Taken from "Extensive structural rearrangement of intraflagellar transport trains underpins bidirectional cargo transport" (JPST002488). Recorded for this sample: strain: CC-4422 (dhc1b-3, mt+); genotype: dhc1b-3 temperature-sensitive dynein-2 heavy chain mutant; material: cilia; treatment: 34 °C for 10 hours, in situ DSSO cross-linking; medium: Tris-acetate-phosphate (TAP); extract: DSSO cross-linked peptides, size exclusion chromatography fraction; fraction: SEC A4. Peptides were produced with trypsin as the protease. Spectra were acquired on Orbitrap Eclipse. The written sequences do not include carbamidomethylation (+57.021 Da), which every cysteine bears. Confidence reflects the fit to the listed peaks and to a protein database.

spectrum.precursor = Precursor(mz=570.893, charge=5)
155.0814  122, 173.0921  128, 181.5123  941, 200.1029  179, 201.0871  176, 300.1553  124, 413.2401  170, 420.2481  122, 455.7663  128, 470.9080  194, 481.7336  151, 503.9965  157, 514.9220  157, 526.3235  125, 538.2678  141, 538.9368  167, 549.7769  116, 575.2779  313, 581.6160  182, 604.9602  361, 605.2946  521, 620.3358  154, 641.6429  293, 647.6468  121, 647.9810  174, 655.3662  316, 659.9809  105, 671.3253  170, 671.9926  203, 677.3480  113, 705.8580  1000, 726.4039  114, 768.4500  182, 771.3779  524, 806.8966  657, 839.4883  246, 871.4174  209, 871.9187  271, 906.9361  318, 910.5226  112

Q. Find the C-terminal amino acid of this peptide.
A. Arginine, i.e. R.

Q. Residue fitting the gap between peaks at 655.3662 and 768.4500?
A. A gap of 113.0838 fits leucine or isoleucine (L/I), residue mass 113.0841.

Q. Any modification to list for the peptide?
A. No, none.

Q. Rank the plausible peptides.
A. LGELLELAAQAEAMGDTDRAELLHQR - 0.99

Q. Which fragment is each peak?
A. 677.3480 y11²⁺; 705.8580 y12²⁺; 470.9080 y12³⁺; 771.3779 y13²⁺; 806.8966 y14²⁺; 538.2678 y14³⁺; 871.4174 y15²⁺; 906.9361 y16²⁺; 604.9602 y16³⁺; 647.6468 y17³⁺; 671.3253 y18³⁺; 300.1553 b3; 413.2401 b4; 526.3235 b5; 655.3662 b6; 768.4500 b7; 839.4883 b8; 910.5226 b9; 173.0921 internal-AE-CO; 200.1029 internal-AQ; 201.0871 internal-AE; 605.2946 y16³⁺ isotope; 647.9810 y17³⁺ isotope; 871.9187 y15²⁺ isotope

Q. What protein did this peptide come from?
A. Cilia- and flagella-associated protein 70 (CFAP70, A8ITV9), residues 550 to 575; it is shared, with other genes numbering 1.

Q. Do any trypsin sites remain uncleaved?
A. Missed cleavage count: 1; located after R19.

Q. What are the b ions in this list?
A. b3, b4, b5, b6, b7, b8 and b9.

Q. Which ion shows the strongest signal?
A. mz=705.8580; ion=y12²⁺; description=the last 12 residues (GDTDRAELLHQR), charge 2+